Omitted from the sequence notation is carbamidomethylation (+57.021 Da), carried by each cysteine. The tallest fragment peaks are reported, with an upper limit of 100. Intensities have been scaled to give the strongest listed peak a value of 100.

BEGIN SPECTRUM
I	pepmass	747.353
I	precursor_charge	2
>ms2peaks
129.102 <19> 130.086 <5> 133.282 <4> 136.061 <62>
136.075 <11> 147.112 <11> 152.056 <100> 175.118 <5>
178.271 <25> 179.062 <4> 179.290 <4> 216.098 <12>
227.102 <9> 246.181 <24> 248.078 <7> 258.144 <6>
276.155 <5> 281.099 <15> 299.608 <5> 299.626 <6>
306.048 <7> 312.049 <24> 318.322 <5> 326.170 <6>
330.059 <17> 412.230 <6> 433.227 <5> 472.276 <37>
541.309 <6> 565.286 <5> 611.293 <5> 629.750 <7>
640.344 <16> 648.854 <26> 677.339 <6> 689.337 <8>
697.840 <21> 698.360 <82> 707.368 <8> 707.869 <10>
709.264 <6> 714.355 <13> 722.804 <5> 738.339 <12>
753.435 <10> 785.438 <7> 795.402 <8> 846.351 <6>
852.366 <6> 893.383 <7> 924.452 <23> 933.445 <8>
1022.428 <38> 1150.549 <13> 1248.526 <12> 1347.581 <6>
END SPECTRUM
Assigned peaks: no ion series assigned
Candidate: unidentified
Measured neutral mass: 1492.691 Da

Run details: The study's record names Saccharomyces cerevisiae and Homo sapiens. The sample: extract: phosphopeptides (Fe(III)-IMAC enrichment). Instrument for these spectra: Orbitrap Fusion Lumos.